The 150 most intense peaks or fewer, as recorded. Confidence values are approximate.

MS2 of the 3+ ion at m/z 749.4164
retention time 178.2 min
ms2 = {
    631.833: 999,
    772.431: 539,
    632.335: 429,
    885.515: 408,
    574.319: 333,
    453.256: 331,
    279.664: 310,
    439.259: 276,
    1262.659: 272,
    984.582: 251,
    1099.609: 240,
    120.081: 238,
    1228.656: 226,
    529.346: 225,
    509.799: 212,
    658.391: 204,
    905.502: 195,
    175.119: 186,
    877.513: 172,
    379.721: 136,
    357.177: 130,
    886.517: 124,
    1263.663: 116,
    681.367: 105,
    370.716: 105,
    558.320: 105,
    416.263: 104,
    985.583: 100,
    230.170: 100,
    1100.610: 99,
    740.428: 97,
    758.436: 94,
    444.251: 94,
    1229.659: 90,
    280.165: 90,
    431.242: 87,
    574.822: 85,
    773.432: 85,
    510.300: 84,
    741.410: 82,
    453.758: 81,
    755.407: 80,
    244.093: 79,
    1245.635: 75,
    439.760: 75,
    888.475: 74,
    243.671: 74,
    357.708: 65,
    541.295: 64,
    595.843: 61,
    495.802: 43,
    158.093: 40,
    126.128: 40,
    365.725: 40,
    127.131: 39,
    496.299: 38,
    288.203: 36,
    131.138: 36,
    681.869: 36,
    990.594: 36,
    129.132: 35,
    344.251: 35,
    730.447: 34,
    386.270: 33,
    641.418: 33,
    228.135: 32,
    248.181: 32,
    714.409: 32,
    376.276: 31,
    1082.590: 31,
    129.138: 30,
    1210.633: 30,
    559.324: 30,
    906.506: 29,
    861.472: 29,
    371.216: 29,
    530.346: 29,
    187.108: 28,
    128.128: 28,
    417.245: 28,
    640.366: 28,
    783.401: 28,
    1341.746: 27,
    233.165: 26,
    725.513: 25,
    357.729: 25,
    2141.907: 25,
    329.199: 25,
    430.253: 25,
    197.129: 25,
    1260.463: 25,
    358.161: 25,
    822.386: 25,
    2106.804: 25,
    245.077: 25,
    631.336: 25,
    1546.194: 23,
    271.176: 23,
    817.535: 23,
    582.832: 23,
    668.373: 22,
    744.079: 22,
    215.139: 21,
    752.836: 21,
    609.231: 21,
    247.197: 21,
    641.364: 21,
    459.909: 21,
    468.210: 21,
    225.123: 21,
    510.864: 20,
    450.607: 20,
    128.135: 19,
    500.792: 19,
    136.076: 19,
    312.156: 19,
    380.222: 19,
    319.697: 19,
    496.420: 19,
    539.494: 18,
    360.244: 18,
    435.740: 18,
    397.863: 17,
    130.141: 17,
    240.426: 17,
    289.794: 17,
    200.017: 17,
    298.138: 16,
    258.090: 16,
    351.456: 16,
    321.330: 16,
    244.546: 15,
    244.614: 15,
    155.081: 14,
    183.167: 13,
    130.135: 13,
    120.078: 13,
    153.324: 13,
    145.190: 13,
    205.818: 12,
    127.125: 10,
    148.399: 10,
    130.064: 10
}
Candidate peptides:
#1 [TMT6plex]-RGDVTFLEDVLNEIQLR [0.99]
Modifications: a TMT 6/10/11-plex tag on the N-terminus
Theoretical neutral mass: 2245.2269 Da
Mass error: +0.2 ppm
Matched intensity: 82%
Cleavages seen: 15 of 16
Protein: Probable arginine--tRNA ligase, mitochondrial (RARS2, Q5T160)
Position in protein: 387-403
Taxon: Homo sapiens
Precursor neutral mass: 2245.227 Da
Order not fixed by the main ion series: G2-D3
Identified fragments:
ion	m/z
b9^2	631.833
y6	772.431
b9^2 iso1	632.335
y7	885.515
b8^2	574.319
b6^2	453.256
b3^2	279.664
b9	1262.659
y8	984.582
y9	1099.609
immonium F	120.081
y10	1228.656
y4	529.346
b7^2	509.799
y5	658.391
b6	905.502
y1	175.119
a6	877.513
b5^2	379.721
int(LNE)	357.177
y7 iso1	886.517
b9 iso1	1263.663
b10^2	681.367
b5-H2O^2	370.716
b3	558.320
y3	416.263
y8 iso1	985.583
intact tag	230.170
y9 iso1	1100.610
b5-H2O	740.428
b5	758.436
b6-H2O^2	444.251
y10 iso1	1229.659
b3^2 iso1	280.165
b8^2 iso1	574.822
y6 iso1	773.432
b7^2 iso1	510.300
b5-NH3	741.410
b6^2 iso1	453.758
y6-NH3	755.407
int(NE)	244.093
b9-NH3	1245.635
b6-NH3	888.475
b3-NH3	541.295
y1-NH3	158.093
reporter	126.128
reporter	127.131
y2	288.203
reporter	131.138
b10^2 iso1	681.869
reporter	129.132
b1	386.270
int(LN)	228.135
y9-NH3	1082.590
reporter	129.138
y10-H2O	1210.633
b3 iso1	559.324
b6 iso1	906.506
b5-H2O^2 iso1	371.216
y4 iso1	530.346
reporter	128.128
b4-NH3	640.366
y11	1341.746
b4^2	329.199
int(LED)	358.161
int(ED)	245.077
y2-NH3	271.176
b4-NH3 iso1	641.364
reporter	128.135
b7-H2O^2	500.792
b5^2 iso1	380.222
reporter	130.141
reporter	130.135
reporter	127.125

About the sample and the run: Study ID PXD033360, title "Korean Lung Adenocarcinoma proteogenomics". Source organism: Homo sapiens. Sample details: material: lung tissue; clinical group: never-smoker lung adenocarcinoma without EGFR or ALK alteration; extract: tryptic peptides, high-pH reversed-phase fraction, global proteome; fraction: 23. Digest: trypsin. Instrument and fragmentation method: Q Exactive, HCD.